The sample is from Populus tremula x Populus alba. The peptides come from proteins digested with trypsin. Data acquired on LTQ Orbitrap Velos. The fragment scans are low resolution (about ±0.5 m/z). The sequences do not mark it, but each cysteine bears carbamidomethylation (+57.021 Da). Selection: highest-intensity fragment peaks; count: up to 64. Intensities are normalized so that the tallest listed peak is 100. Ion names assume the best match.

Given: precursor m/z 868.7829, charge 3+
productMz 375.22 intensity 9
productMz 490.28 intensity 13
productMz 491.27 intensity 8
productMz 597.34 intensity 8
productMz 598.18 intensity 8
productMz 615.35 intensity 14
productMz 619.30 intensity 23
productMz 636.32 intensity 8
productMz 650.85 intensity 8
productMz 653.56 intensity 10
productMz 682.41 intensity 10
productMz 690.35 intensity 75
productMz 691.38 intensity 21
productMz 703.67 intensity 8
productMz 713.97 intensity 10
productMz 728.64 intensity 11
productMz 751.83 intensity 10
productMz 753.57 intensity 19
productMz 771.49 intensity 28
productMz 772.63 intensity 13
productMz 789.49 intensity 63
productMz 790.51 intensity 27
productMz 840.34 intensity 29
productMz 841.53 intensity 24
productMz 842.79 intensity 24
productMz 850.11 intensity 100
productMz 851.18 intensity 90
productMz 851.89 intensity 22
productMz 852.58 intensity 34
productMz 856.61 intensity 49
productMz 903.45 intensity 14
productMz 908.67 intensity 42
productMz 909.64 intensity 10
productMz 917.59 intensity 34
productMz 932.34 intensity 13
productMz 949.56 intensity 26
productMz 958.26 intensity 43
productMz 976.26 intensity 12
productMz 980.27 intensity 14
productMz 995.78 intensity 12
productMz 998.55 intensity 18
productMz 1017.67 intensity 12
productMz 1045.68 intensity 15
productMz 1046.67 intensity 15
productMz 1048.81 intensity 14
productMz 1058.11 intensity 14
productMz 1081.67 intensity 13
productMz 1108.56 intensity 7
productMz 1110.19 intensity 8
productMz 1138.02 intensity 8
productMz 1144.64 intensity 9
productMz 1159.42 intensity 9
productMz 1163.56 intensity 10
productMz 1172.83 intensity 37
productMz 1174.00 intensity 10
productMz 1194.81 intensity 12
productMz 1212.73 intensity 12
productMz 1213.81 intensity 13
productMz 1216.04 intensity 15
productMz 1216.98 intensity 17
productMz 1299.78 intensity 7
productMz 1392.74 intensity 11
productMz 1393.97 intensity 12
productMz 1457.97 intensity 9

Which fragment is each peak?
y3: 375.22
y4: 490.28
y5: 619.30
y6: 690.35
y7: 789.49
y9: 1017.67
y12^2+: 653.56
y13: 1392.74
y14^2+: 753.57
y17^2+: 917.59
y19^2+: 995.78
b6: 615.35
b8: 771.49
b10: 998.55
b12: 1212.73
b13: 1299.78
b13^2+: 650.85
b18^2+: 908.67
b19^2+: 958.26
b21^2+: 1058.11
b6-H2O: 597.34
b11-H2O: 1081.67
b15-H2O^2+: 728.64
y6 isotope: 691.38
b8 isotope: 772.63
y7 isotope: 790.51

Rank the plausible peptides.
- LEASLTGVNLTLSSSNDIVAEDLSR (99%)

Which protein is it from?
CBM20 domain-containing protein (POPTR_002G234500, A0A2K2BNC1, Populus trichocarpa), residues 791 to 815 (not unique: other genes encoding it, 2).

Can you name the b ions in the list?
b6, b8, b10, b12, b13, b18, b19 and b21.